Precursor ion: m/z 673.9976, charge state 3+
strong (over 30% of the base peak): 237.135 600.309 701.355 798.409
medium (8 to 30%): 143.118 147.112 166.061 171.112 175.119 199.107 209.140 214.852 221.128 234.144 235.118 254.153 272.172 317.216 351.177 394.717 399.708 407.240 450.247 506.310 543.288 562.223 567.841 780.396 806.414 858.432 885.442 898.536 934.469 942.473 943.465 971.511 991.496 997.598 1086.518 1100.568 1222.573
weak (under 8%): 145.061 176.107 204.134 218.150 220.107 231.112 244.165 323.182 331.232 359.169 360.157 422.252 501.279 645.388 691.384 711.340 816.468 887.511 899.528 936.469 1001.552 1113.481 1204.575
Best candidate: GLVHVGQDQGSGSPTGPSSPR
Certainty: 0.99
Modifications: none
Formula: C83H134N28O31
Calculated mass: 2018.9770 Da
Error: -3.0 ppm
Share of listed intensity explained: 58%
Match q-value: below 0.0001
Source protein: Mitochondrial potassium channel (Ccdc51, Q5PPN7)
Taxon: Rattus norvegicus
Measured neutral mass: 2018.971 Da
Fragment assignments: 143.118 (a2), 145.061 (int. GS), 171.112 (b2), 175.119 (y1), 199.107 (int. PT), 209.140 (int. VH-CO), 237.135 (int. VH), 272.172 (y2), 351.177 (y7++), 399.708 (y8++), 407.240 (b4), 506.310 (b5), 543.288 (y5), 600.309 (y6), 691.384 (b7), 701.355 (y7), 780.396 (y8-H2O), 798.409 (y8), 806.414 (b8), 885.442 (y9), 934.469 (b9), 942.473 (y10), 991.496 (b10), 1086.518 (y12), 1204.575 (b13-H2O), 1222.573 (b13)

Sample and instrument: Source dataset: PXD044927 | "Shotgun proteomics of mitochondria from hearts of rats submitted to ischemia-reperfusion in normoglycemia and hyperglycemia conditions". The sample under study is from Rattus norvegicus. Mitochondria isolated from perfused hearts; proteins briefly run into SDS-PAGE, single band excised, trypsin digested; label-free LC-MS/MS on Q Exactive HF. Digestion of the proteins employed trypsin. The mass spectrometer used for acquisition was Q Exactive HF.